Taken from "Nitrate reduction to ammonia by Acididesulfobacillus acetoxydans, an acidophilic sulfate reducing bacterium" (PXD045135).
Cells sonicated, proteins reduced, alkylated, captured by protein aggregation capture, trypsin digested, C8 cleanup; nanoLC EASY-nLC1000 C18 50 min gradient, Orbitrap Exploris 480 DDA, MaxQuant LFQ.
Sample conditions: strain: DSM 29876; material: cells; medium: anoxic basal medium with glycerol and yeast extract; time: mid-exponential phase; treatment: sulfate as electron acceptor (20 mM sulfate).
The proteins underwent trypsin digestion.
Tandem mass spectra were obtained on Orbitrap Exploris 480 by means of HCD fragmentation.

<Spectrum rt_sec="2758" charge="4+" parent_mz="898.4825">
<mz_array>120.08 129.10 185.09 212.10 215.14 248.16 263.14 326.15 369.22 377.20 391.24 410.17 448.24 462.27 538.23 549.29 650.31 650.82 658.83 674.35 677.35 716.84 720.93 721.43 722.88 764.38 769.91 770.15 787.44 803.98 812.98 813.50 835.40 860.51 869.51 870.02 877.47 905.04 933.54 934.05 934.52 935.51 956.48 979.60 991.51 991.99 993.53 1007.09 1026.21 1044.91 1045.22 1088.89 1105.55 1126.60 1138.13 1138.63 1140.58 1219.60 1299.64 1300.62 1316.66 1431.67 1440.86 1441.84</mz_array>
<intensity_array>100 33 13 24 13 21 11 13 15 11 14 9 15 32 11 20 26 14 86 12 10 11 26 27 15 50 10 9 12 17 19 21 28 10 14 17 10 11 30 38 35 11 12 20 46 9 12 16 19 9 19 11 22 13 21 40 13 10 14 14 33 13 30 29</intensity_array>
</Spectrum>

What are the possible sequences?
KYVAPDLKLIDLAPSIAGFFDPNNGGLSQTAETK (0.99)

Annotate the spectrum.
  120.08 imm. F
  129.10 y1-H2O
  185.09 int PS
  212.10 int PN
  248.16 y2
  263.14 int YV
  326.15 int PNN
  369.22 int LAPS
  377.20 y3
  391.24 b3
  410.17 int FFD
  448.24 y4
  462.27 b4
  549.29 y5
  650.31 y13-NH3^2
  658.83 y13^2
  674.35 b6
  677.35 y6
  720.93 b13^2
  721.43 b13^2+i
  764.38 y7
  787.44 b7
  803.98 b15-H2O^2
  812.98 b15^2
  860.51 b16-H2O^2
  869.51 b16^2
  877.47 y8
  905.04 b17^2
  933.54 b18^2
  991.51 y10
  1007.09 b19^2
  1105.55 y11
  1138.13 b21^2
  1138.63 b21^2+i
  1219.60 y12
  1299.64 y13-NH3
  1316.66 y13
  1431.67 y14
  1440.86 b13

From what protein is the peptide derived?
Uncharacterized protein (DEACI_0266, A0A8S0X2Z7), residues 118 to 151.

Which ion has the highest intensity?
At m/z 120.08 the ion is imm. F, which denotes the immonium ion of phenylalanine.